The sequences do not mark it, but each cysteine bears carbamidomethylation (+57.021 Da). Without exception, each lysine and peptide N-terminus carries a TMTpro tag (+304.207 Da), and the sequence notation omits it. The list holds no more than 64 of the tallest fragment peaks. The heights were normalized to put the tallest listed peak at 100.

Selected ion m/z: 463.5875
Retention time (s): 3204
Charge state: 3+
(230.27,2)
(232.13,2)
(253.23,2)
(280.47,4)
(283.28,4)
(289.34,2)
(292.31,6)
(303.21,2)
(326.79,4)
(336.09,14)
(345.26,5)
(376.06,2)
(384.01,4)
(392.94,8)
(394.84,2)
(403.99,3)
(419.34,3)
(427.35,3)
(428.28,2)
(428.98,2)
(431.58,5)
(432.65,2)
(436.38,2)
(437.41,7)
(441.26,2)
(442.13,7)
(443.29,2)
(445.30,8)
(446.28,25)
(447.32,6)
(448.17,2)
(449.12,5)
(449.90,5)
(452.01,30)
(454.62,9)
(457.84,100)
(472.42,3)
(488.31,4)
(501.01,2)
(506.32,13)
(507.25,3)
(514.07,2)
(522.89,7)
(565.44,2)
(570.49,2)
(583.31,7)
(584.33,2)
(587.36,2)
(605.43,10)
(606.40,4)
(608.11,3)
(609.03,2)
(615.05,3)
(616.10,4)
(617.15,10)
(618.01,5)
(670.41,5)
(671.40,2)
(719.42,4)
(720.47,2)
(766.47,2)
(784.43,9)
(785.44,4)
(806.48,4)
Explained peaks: y3 +IGR (345.26), y4 +T (446.28), y5 +H (583.31), y5++ (292.31), y6 +S (670.41), y6++ (336.09), y7 +N (784.43), y7++ (392.94), b1 +N (419.34), b2 +S (506.32), b3 +V (605.43), b4 +N (719.42), b5 +S (806.48), b7++ +HT (522.89), b2-H2O (488.31), prec-H2O+++ (457.84), y4 isotope (447.32), b2 isotope (507.25), y5 isotope (584.33), b3 isotope (606.40), y6 isotope (671.40), b4 isotope (720.47), y7 isotope (785.44)
Best hit: NSVNSHTIGR (confidence 99%)
Modifications: only the fixed ones; Chemical formula: C51[13C]7H98N18[15N]2O19; Monoisotopic mass: 1387.7493 Da; Precursor mass error: -6.2 ppm; Matched intensity: 60%; Bond coverage: 7 of 9; Observed mass: 1387.741 Da; Residues whose order the peaks leave open: I8-R10

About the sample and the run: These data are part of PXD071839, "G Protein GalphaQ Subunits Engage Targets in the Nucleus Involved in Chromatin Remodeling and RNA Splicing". organism=Homo sapiens. Sample conditions: strain: HEK293A; material: cells; extract: streptavidin pulldown of biotinylated proteins; multiplexed conditions: Galphaq(Q209L)-TurboID, Galphaq(wild type)-TurboID, TurboID-CaaX control. The protease used was trypsin. Recorded with CID fragmentation (instrument: Orbitrap Fusion). Fragment m/z values are accurate only to about 0.5.